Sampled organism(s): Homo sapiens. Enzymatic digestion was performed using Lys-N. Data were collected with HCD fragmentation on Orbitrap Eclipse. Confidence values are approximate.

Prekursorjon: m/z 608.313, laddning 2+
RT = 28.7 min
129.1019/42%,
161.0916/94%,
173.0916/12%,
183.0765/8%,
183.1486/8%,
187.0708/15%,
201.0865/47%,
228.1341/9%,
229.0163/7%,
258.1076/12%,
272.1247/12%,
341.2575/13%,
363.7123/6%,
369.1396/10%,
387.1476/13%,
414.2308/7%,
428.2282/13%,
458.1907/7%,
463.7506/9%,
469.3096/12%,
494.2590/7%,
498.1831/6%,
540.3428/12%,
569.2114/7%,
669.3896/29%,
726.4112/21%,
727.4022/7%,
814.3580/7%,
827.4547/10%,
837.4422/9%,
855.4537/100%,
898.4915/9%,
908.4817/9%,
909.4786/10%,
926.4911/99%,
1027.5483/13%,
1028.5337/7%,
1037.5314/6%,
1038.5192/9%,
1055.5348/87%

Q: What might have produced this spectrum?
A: KIVQAEGEAEAA, very high, 99%

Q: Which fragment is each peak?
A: 161.0916 = y_2, 173.0916 = internal AE-CO, 183.0765 = internal AE-H2O, 187.0708 = internal EG, 201.0865 = internal AE, 228.1341 = internal VQ, 258.1076 = internal AEG, 272.1247 = y_3-H2O, 341.2575 = b_3, 363.7123 = b_7^2, 387.1476 = internal AEGE, 428.2282 = b_8^2, 463.7506 = b_9^2, 469.3096 = b_4, 540.3428 = b_5, 669.3896 = b_6, 726.4112 = b_7, 827.4547 = a_8, 837.4422 = b_8-H2O, 855.4537 = b_8, 898.4915 = a_9, 908.4817 = b_9-H2O, 909.4786 = b_9-NH3, 926.4911 = b_9, 1037.5314 = b_10-H2O, 1038.5192 = b_10-NH3, 1055.5348 = b_10

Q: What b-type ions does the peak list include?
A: b3, b4, b5, b6, b7, b8, b9 and b10.

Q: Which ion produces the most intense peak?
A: It is b_8 at m/z 855.4537: the first 8 residues (KIVQAEGE), charge 1+.

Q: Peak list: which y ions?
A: y2.